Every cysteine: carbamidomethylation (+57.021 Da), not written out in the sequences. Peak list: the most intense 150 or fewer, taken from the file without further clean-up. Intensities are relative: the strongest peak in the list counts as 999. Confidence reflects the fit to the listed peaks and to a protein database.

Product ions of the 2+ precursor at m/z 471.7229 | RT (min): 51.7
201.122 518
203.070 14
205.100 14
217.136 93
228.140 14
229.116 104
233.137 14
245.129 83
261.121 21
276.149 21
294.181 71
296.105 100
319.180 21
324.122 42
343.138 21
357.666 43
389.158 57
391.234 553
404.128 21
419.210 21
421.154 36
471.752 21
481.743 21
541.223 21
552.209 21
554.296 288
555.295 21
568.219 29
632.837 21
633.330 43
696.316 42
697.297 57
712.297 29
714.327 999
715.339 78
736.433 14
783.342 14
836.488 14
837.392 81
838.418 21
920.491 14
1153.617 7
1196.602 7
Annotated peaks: 294.181 (y2), 391.234 (y3), 554.296 (y4), 714.327 (y5), 357.666 (y5²⁺), 229.116 (b2), 552.209 (b4), 697.297 (y5-NH3), 201.122 (a2), 245.129 (internal PF), 261.121 (internal YP), 421.154 (internal CYP), 568.219 (internal CYPF), 555.295 (y4 M+1)
Potential peptides:
- DLCYPFK 0.99
Mods: only the fixed ones
Molecular formula: C44H63N9O12S
Species: Oncorhynchus mykiss
Neutral mass: 941.431 Da
Order taken from the database: D1-L2, F6-K7

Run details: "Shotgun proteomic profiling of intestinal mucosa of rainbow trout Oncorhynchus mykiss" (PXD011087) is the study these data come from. This sample is of Oncorhynchus mykiss origin. Rainbow trout were bath-exposed to Yersinia ruckeri biotype 1 (CSF007-82) or biotype 2 (A7959-11), or mock-exposed to sterile broth, and the posterior intestinal mucosa was sampled to profile proteome changes. Pools of three fish form three biological replicates per group; these runs are the information-dependent acquisition runs at 3 days post exposure. Conditions of this sample: material: posterior intestinal mucosa; treatment: Yersinia ruckeri biotype 1 (CSF007-82) bath exposure; time: 3 days post exposure; extract: FASP tryptic digest. The protease here was trypsin. The spectra were recorded on TripleTOF 5600.